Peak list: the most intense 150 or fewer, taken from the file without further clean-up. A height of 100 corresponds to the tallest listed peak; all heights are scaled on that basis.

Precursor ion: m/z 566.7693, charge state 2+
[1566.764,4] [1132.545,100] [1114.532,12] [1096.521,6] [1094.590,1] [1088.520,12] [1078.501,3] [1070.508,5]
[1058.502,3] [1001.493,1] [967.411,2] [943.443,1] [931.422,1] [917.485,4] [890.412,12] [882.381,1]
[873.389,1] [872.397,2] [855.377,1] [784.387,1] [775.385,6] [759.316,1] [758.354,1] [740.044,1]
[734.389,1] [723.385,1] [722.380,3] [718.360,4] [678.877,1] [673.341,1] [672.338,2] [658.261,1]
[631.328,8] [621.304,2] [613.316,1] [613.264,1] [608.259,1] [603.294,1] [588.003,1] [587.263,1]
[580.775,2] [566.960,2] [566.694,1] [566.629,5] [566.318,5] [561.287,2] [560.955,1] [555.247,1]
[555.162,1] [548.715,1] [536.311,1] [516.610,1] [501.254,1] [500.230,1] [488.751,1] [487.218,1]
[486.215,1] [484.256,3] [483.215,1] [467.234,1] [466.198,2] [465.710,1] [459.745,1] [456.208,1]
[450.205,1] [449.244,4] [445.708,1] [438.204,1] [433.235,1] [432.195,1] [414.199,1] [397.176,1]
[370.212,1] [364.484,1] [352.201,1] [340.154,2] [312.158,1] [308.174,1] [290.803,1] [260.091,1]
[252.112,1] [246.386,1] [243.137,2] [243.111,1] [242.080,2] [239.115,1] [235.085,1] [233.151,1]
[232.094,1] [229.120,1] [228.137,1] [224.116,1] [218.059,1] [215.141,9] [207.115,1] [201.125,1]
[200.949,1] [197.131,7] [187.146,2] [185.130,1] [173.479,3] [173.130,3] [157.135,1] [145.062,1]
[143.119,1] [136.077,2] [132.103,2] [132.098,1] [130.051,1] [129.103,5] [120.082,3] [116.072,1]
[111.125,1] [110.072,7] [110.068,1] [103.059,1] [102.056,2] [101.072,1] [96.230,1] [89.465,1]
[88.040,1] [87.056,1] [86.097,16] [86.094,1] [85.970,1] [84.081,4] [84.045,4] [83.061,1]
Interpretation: ELDGSFNHTL, probability 0.99
Mods: none; Calculated mass: 1131.5197 Da; Mass error: +3.9 ppm; Share of listed intensity explained: 56%; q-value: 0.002; Taxon: Homo sapiens; Residues the ladder does not order: E1-L2
Peak identities: 132.103 y1; 233.151 y2; 370.212 y3; 484.256 y4; 631.328 y5; 718.360 y6; 775.385 y7; 890.412 y8; 445.708 y8^2; 243.137 b2; 352.201 y3-H2O; 467.234 y4-NH3; 613.316 y5-H2O; 758.354 y7-NH3; 872.397 y8-H2O; 873.389 y8-NH3; 340.154 b3-H2O; 397.176 b4-H2O; 882.381 b8-H2O; 102.056 a1; 215.141 a2; 1132.545 parent; 242.080 DGS-H2O internal; 260.091 DGS internal; 486.215 SFNH internal; 500.230 FNHT internal; 84.045 immonium E-H2O; 86.097 immonium L/I; 87.056 immonium N; 88.040 immonium D; 110.072 immonium H; 120.082 immonium F; 103.059 a1 isotope; 487.218 SFNH internal isotope

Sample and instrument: Sample origin: Homo sapiens. The study characterises the HLA class I immunopeptidome of an Ewing sarcoma cell line expressing HLA-A*02:01 to find presented epitopes of the tumour-associated antigen LOXHD1. Cells were analysed before and after interferon gamma exposure, and the eluted peptides were fractionated into pools before LC-MS. Sample details: run type: fraction series; strain: SK-N-MC expressing HLA-A*02:01; material: cells; health: Ewing sarcoma; treatment: untreated; extract: HLA class I peptides (bb7.2 immunoprecipitation); fraction: 9. The experiment did not involve protease digestion of the sample. Note that the instrument was Orbitrap Fusion.